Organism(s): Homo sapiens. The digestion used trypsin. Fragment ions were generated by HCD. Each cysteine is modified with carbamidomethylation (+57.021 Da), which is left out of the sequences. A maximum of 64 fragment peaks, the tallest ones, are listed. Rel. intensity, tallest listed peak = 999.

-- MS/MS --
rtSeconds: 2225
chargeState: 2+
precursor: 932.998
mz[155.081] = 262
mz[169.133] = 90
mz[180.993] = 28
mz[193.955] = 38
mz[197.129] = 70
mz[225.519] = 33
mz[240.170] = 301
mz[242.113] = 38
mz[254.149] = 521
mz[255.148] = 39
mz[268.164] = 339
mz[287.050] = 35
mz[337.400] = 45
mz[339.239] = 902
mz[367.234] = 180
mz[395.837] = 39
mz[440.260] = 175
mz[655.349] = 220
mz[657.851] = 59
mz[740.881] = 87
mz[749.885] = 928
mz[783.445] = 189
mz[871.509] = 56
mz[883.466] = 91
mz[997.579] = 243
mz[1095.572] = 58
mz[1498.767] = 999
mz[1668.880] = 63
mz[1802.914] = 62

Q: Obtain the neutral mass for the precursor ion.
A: Neutral mass: 1863.981 Da; formula: (m/z − 1.00728) × 2.

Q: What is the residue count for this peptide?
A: Number of residues: 18.

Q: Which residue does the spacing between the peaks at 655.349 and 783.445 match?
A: Here the gap is 128.096, a match for lysine (K) with its residue mass of 128.095.

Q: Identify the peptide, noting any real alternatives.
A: VPGIPSGMETLKNTPAPR
Probability: 0.99

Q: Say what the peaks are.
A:
m/z 1498.77: y14
m/z 749.89: y14++
m/z 339.24: a4
m/z 254.15: b3
m/z 268.16: PGI internal
m/z 155.08: PG internal
m/z 997.58: y9
m/z 655.35: y6
m/z 783.45: y7
m/z 367.23: b4
m/z 440.26: y4
m/z 883.47: y17++
m/z 169.13: a2
m/z 740.88: y14-H2O++
m/z 197.13: b2
m/z 1668.88: y16
m/z 657.85: y12++
m/z 255.15: y2-NH3
m/z 242.11: PSG internal